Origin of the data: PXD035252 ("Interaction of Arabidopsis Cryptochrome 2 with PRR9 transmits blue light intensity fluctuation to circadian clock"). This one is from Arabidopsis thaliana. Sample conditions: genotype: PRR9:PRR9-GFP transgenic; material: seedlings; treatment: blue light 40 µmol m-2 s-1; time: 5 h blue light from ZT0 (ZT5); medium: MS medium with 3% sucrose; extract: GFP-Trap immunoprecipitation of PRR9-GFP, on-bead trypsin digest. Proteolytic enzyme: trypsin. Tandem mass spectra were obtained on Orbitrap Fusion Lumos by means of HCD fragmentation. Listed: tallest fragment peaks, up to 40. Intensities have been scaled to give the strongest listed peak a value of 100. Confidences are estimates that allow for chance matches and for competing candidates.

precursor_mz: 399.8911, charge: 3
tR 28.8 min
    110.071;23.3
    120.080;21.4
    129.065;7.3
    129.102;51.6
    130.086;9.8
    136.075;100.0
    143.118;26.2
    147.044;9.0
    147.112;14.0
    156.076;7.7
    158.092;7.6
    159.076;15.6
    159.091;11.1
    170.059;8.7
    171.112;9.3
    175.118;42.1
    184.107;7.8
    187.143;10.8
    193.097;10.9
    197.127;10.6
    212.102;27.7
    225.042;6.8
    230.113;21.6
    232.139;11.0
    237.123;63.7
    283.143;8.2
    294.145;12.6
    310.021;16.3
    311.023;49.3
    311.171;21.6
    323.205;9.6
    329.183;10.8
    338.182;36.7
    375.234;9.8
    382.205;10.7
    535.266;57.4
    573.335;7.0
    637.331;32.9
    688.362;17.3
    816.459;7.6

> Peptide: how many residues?
The peptide has 11 residues.

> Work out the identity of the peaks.
- y1 +R, 175.118
- y2 +G, 232.139
- y5 +EVL, 573.335
- y6 +D, 688.362
- y7 +K, 816.459
- b2 +VA, 171.112
- b4 +PN, 382.205
- y1-NH3, 158.092
- a2, 143.118

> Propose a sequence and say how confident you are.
{"VAPNKDEVLGR": "99%"}

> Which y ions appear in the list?
y1, y2, y5, y6 and y7.

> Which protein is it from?
FT-interacting protein 3 (FTIP3, Q9M2R0), residues 273 to 283; number of other genes with the same peptide: 2.

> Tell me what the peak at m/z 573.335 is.
The peak at m/z 573.335 is assigned to y5, which represents the last 5 residues (EVLGR), charge 1+.

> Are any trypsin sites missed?
1, on the C-terminal side of K5.